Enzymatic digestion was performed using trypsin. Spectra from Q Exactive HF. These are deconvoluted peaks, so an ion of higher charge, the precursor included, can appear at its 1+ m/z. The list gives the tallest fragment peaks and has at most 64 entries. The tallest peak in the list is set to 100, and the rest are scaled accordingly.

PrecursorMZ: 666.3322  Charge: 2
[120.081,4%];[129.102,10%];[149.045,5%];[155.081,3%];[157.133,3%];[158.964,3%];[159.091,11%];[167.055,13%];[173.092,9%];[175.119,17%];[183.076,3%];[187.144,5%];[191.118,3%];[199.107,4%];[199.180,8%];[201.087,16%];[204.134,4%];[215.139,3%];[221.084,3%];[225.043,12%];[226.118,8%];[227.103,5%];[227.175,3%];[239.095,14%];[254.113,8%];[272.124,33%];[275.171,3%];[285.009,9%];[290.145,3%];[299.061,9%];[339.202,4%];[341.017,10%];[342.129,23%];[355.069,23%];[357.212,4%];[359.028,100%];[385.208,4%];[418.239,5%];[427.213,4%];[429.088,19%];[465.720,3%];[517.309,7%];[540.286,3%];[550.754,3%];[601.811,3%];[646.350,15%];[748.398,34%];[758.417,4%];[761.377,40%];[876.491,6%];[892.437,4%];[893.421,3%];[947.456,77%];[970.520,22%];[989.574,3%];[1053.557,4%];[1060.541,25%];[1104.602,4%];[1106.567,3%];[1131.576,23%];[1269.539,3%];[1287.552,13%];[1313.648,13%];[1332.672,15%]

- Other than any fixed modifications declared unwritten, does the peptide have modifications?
  No, nothing to report.

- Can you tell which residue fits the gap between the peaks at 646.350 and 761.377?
  The match is aspartate (D): gap 115.027, residue mass 115.027.

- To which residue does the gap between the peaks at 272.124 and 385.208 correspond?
  The step is 113.084; leucine or isoleucine (L/I) has residue mass 113.084 and matches it.

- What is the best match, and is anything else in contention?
  EAALWDEVKDR
ID confidence: 0.99
Runners-up: none

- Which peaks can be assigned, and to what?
  159.091 [immonium W], 173.092 [a2], 175.119 [y1], 183.076 [b2-H2O], 201.087 [b2], 254.113 [b3-H2O], 272.124 [b3], 290.145 [y2], 357.212 [a4], 385.208 [b4], 418.239 [y3], 465.720 [y7-NH3 2+], 517.309 [y4], 601.811 [y10 2+], 646.350 [y5], 761.377 [y6], 947.456 [y7], 1060.541 [y8], 1131.576 [y9]

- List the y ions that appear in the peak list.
  y1, y2, y3, y4, y5, y6, y7, y8, y9 and y10.